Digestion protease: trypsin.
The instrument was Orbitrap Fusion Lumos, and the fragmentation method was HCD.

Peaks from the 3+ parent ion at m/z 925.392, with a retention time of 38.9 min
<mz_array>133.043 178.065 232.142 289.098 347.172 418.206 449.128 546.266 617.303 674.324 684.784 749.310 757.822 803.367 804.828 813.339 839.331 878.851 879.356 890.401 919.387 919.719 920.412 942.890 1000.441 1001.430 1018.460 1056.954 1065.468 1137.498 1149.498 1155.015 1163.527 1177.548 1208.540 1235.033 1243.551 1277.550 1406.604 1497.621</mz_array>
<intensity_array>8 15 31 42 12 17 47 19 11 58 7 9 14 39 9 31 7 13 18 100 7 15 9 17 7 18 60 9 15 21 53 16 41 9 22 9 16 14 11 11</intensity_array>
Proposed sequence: C[Carbamidomethyl]QC[Carbamidomethyl]PVGHQGLAC[Carbamidomethyl]EQMQSEGAQADGR, near certain, 99%
Modified residues: carbamidomethylation on C1, carbamidomethylation on C3 and carbamidomethylation on C12
Theoretical neutral mass: 2773.1425 Da
Share of listed intensity explained: 95%
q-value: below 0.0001
Measured neutral mass: 2773.154 Da
Assigned peaks: 133.043 -> a1 | 232.142 -> y2 | 289.098 -> b2 | 347.172 -> y3 | 418.206 -> y4 | 449.128 -> b3 | 546.266 -> y5 | 617.303 -> y6 | 674.324 -> y7 | 684.784 -> b12²⁺ | 749.310 -> b13²⁺ | 803.367 -> y8 | 804.828 -> b14-NH3²⁺ | 813.339 -> b14²⁺ | 839.331 -> b7 | 878.851 -> b15²⁺ | 879.356 -> b15²⁺ 13C | 890.401 -> y9 | 919.387 -> p-H2O³⁺ | 919.719 -> p-NH3³⁺ | 942.890 -> b16²⁺ | 1000.441 -> y10-H2O | 1001.430 -> y10-NH3 | 1018.460 -> y10 | 1056.954 -> y20-NH3²⁺ | 1065.468 -> y20²⁺ | 1137.498 -> b10 | 1149.498 -> y11 | 1155.015 -> y22-NH3²⁺ | 1163.527 -> y22²⁺ | 1208.540 -> b11 | 1235.033 -> y23-NH3²⁺ | 1243.551 -> y23²⁺ | 1277.550 -> y12 | 1406.604 -> y13 | 1497.621 -> b13